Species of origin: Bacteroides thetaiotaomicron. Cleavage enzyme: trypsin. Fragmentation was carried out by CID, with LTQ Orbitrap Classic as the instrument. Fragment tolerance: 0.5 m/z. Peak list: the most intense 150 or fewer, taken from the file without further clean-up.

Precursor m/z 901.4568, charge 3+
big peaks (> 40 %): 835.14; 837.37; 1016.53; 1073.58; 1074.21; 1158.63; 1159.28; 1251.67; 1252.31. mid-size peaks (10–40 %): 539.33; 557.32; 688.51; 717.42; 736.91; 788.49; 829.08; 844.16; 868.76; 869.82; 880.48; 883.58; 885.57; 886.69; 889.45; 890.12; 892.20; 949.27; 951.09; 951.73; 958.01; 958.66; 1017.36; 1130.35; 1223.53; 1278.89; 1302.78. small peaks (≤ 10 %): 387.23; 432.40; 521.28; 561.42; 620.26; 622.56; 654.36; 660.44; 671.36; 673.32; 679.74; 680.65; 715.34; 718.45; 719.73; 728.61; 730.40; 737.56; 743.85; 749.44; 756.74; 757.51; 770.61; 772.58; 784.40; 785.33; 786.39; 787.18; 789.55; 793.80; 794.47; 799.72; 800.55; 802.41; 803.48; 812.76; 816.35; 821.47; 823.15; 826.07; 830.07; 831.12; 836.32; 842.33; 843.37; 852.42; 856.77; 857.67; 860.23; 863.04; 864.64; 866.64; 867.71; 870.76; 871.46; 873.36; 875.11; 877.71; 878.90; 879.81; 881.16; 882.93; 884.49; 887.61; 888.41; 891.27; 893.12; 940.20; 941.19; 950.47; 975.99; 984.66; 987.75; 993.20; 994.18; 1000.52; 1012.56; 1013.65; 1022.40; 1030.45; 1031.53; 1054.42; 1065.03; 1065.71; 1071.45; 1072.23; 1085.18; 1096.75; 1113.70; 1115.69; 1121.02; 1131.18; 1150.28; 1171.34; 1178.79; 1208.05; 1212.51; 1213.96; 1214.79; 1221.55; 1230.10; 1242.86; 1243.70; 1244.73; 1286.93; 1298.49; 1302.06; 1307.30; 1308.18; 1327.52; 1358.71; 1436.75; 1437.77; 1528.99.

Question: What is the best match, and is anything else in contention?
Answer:
#1 VTGEGINMIDTVNDKVLDAGVEVADK (99%)

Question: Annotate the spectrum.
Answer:
mz,ion
432.40,y4
561.42,y5
660.44,y6
717.42,y7
788.49,y8
1016.53,y10
1115.69,y11
622.56,y12²⁺
1358.71,y13
736.91,y14²⁺
786.39,y15²⁺
837.37,y16²⁺
951.09,y18²⁺
1073.58,y20²⁺
1130.35,y21²⁺
1158.63,y22²⁺
1223.53,y23²⁺
1251.67,y24²⁺
868.76,y25³⁺
387.23,b4
557.32,b6
671.36,b7
802.41,b8
1030.45,b10
844.16,b16²⁺
958.01,b18²⁺
1278.89,b25²⁺
1242.86,y24-H2O²⁺
539.33,b6-H2O
949.27,b18-H2O²⁺
984.66,b19-H2O²⁺
835.14,y24³⁺ or b16-H2O²⁺
885.57,y17-H2O²⁺ or y9-H2O
718.45,y7 13C
789.55,y8 13C
803.48,b8 13C
1017.36,y10 13C
1031.53,b10 13C

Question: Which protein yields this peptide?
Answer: YtxH domain-containing protein (DW011_20735, A0A415LVT3), residues 45 to 70; the same sequence is also encoded elsewhere (other genes: 2).

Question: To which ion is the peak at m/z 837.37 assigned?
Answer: m/z 837.37 is assigned as y16²⁺, that is, the last 16 residues (TVNDKVLDAGVEVADK), charge 2+.

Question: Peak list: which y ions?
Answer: y4, y5, y6, y7, y8, y10, y11, y12, y13, y14, y15, y16, y18, y20, y21, y22, y23, y24 and y25.